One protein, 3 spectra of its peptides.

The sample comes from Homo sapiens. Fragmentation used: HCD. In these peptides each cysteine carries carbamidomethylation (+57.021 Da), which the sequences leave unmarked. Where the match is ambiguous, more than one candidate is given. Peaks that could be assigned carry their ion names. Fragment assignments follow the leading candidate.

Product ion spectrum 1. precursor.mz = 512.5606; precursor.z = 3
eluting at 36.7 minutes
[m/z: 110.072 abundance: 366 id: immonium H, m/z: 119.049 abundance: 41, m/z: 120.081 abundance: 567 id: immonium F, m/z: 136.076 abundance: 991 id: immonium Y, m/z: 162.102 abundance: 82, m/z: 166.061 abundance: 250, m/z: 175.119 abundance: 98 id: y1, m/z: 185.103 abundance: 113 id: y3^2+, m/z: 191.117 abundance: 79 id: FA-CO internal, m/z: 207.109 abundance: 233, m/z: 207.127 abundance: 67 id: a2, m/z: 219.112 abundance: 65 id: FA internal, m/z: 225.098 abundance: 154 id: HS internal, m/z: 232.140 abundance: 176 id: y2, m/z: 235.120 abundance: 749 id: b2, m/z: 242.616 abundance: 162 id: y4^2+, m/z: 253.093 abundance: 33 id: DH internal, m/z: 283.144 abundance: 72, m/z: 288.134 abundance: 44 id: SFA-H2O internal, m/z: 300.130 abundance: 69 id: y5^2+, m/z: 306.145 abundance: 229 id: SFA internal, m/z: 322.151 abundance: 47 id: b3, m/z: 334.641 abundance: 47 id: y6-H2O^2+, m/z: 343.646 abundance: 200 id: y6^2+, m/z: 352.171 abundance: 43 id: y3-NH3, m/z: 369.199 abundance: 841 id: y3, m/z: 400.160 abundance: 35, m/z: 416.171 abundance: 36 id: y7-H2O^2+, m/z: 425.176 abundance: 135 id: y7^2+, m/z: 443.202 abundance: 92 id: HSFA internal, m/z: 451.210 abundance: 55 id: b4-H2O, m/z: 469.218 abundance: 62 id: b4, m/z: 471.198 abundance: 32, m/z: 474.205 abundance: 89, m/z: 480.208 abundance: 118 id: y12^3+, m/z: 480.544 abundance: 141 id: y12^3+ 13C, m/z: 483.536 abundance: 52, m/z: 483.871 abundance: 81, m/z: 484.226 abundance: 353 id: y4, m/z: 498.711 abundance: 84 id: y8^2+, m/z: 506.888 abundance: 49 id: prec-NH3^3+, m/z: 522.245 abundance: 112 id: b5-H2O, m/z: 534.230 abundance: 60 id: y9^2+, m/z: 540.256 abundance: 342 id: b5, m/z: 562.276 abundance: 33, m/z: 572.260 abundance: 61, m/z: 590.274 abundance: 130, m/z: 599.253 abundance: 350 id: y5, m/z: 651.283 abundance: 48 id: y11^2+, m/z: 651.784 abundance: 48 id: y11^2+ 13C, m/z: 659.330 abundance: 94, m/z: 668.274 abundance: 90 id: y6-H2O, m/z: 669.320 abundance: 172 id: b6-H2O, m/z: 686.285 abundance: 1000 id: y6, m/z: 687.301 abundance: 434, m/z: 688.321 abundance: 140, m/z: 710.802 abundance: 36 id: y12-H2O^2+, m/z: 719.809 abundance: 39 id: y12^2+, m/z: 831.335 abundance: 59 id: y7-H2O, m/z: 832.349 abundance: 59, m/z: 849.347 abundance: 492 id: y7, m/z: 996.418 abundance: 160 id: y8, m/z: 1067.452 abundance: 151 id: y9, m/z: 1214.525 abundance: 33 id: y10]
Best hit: PHSFAFYSDDHGR (near certain)

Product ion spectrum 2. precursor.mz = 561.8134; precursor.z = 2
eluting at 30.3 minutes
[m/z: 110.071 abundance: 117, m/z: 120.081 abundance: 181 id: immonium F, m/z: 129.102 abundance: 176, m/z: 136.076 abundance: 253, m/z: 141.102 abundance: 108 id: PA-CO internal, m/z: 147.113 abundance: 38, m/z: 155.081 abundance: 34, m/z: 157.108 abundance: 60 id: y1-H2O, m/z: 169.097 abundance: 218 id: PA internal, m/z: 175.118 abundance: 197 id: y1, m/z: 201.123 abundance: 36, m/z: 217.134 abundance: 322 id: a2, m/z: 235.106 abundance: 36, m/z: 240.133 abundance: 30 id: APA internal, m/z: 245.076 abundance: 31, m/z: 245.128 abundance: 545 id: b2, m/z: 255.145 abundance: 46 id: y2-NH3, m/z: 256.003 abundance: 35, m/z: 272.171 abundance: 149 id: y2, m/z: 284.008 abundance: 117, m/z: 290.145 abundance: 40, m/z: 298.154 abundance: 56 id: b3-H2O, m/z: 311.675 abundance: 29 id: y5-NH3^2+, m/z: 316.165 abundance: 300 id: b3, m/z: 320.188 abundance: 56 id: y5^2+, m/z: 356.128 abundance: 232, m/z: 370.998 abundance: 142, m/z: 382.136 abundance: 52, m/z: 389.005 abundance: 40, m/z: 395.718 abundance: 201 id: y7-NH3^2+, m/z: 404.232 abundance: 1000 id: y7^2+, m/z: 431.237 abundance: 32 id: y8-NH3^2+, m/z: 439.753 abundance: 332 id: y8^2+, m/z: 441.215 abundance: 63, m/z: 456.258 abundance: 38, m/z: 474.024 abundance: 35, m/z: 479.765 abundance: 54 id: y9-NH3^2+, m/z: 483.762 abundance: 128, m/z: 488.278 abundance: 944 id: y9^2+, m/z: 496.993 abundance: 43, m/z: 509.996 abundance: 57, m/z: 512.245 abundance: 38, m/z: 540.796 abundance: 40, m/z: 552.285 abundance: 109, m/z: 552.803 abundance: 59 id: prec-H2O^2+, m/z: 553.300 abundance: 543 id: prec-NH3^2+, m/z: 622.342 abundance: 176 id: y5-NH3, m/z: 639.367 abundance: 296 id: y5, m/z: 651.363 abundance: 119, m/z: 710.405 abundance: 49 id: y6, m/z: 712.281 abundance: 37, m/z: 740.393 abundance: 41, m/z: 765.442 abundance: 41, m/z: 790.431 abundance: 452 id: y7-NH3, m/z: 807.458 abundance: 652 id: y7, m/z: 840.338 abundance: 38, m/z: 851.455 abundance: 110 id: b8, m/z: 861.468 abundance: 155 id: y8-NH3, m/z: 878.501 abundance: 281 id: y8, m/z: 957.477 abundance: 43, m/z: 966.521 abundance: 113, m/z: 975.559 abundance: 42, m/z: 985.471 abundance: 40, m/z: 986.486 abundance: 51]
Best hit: FPAPAPNRPR (near certain)

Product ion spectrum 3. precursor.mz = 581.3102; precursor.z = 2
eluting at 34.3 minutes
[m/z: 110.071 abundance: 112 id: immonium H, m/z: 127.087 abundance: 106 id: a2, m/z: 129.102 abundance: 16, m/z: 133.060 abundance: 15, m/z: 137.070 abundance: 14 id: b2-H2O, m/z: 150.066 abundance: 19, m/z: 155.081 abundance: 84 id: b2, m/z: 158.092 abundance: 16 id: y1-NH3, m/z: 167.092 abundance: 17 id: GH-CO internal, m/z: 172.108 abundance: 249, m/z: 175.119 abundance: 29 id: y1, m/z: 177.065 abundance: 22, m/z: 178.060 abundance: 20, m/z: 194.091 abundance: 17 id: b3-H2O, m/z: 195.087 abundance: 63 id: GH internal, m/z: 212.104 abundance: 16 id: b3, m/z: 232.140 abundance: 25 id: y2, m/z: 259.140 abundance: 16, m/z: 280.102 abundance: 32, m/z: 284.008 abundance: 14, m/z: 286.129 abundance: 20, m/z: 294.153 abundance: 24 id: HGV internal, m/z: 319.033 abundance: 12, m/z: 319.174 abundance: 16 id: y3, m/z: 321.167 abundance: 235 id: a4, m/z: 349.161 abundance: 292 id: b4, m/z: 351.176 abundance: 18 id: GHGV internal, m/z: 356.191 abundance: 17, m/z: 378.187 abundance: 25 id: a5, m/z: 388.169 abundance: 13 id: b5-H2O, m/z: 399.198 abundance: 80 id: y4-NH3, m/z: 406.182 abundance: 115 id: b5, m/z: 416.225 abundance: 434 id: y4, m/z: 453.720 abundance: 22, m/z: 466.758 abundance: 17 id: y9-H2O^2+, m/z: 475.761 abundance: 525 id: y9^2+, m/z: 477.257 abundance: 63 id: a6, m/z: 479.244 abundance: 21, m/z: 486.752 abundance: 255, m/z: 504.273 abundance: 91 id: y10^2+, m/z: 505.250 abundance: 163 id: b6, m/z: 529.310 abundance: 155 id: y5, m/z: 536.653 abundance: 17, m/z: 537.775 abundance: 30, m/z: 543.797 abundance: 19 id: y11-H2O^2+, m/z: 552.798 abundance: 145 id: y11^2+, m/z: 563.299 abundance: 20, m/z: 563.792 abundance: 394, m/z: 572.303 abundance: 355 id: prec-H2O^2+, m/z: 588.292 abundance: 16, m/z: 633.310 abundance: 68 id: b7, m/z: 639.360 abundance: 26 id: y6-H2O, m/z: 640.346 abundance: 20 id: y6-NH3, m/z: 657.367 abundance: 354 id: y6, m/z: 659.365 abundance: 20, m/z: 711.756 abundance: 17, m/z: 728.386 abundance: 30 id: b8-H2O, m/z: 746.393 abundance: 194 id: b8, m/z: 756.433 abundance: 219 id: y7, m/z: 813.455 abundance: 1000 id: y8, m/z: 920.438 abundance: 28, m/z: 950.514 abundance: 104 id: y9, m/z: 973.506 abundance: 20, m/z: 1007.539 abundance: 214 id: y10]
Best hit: GPGHGVQLPSGR (near certain)

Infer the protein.
Sialidase-4 (NEU4, Q8WWR8).

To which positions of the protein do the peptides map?
GPGHGVQLPSGR (160-171), PHSFAFYSDDHGR (195-207), FPAPAPNRPR (283-292).

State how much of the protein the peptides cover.
Coverage: 35 of 484 residues, 7%.